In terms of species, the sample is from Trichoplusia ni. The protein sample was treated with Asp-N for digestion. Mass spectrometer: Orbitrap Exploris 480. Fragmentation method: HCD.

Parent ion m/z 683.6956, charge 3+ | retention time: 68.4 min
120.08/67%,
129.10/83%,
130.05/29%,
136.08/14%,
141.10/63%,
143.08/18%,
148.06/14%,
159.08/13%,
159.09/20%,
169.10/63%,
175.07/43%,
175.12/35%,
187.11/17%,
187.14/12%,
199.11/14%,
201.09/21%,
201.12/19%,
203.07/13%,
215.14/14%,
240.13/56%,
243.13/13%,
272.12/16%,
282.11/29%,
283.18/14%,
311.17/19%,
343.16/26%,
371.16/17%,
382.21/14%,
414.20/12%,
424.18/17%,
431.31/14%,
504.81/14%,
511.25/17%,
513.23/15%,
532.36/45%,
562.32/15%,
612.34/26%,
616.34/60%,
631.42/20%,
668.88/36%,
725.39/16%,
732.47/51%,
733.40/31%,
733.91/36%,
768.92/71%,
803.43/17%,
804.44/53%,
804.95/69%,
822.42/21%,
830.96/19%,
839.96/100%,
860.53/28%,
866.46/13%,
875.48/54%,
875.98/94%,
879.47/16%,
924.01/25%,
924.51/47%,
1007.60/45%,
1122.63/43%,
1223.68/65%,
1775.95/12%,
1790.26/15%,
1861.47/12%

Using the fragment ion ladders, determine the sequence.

The uncharged mass of the precursor at m/z 683.6956 (3+) is 2048.065 Da.

y series, C-terminal end first, starting from the mass of water plus a proton (19.018):
y1 175.12: +156.10 = R
y3 431.31: +256.19 = a mass that would fit K + K
y4 532.36: +101.05 = T
y5 631.42: +99.06 = V
y6 732.47: +101.05 = T
y7 860.53: +128.06 = Q
y8 1007.60: +147.07 = F
y9 1122.63: +115.03 = D
y10 1223.68: +101.05 = T
What is left from the last y ion to MH+: 825.39 = residues left unassigned

Stepping through the b ions from the N-terminus, beginning from a proton (1.007):
b2 203.07: +202.06 = a gap that could be A + M, or D + S
b4 371.16: +168.09 = a gap that could be A + P
b6 513.23: +142.07 = a mass that would fit A + A

The complement of y 1223.68 lies 313.17 from b 513.23: residues left unassigned

From these steps alone: [gap 202.06][gap 168.09][gap 142.07][gap 313.17]TDFQTVT[gap 256.19]R.

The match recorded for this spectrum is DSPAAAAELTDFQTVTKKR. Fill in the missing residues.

The gap of 202.06 is DS, calculated 202.059.
The gap of 168.09 is PA, calculated 168.090.
The gap of 142.07 is AA, calculated 142.074.
The gap of 313.17 is AEL, calculated 313.164.
The gap of 256.19 is KK, calculated 256.190.
The peptide's calculated mass is 2048.054 Da.

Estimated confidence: almost certain
What each peak is:
mz,ion
120.08,Imm-F
141.10,internal-PA-CO
143.08,internal-AA
169.10,internal-PA
175.07,a2
175.12,y1
187.14,internal-LT-CO
201.09,internal-AE
201.12,internal-TV
203.07,b2
215.14,internal-LT
240.13,internal-PAA
243.13,internal-EL
272.12,a3
282.11,b3-H2O
311.17,internal-PAAA
343.16,a4
371.16,b4
382.21,internal-PAAAA
424.18,b5-H2O
431.31,y3
511.25,internal-PAAAAE
513.23,b6
532.36,y4
612.34,y10(2+)
616.34,y17(3+)
631.42,y5
668.88,y11(2+)
732.47,y6
733.40,y12(2+)
733.91,y12(2+) M+1
768.92,y13(2+)
804.44,y14(2+)
804.95,y14(2+) M+1
830.96,y15-H2O(2+)
839.96,y15(2+)
860.53,y7
875.48,y16(2+)
924.01,y17(2+)
924.51,y17(2+) M+1
1007.60,y8
1122.63,y9
1223.68,y10